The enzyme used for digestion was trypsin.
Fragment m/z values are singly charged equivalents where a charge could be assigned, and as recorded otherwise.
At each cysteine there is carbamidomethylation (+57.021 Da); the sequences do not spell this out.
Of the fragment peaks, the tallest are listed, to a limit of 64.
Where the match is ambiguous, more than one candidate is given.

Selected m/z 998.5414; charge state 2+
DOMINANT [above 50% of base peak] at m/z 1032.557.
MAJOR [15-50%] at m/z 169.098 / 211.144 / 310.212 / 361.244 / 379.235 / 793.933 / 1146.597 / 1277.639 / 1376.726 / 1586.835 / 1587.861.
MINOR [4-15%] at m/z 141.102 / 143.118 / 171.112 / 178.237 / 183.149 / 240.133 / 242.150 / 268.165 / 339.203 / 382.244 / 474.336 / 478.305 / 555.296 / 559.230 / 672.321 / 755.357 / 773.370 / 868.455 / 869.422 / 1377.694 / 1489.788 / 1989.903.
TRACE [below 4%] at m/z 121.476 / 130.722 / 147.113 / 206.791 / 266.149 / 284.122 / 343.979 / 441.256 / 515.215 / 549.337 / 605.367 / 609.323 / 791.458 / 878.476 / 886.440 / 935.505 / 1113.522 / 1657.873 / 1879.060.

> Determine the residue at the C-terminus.
Lysine, written K.

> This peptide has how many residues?
19 residues.

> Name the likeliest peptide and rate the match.
GIAPAPLVMNPGSWMITIK
Probability: 0.99

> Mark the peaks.
  141.102 int. AP-CO
  143.118 a2
  147.113 y1
  169.098 int. AP
  171.112 b2
  183.149 int. PL-CO
  211.144 int. PL
  240.133 int. APA
  242.150 b3
  266.149 int. PAP
  310.212 int. PLV
  339.203 b4
  361.244 y3
  379.235 int. PAPL
  441.256 int. PLVM
  474.336 y4
  478.305 int. PAPLV
  555.296 int. PLVMN
  559.230 int. PGSWM
  605.367 y5
  672.321 int. PGSWMI
  791.458 y6
  793.933 y14++
  878.476 y7
  935.505 y8
  1032.557 y9
  1146.597 y10
  1277.639 y11
  1376.726 y12
  1489.788 y13
  1586.835 y14
  1657.873 y15

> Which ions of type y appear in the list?
y1, y3, y4, y5, y6, y7, y8, y9, y10, y11, y12, y13, y14 and y15.

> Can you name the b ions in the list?
b2, b3 and b4.

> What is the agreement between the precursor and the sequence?
Computed m/z 998.5416, giving -0.2 ppm error.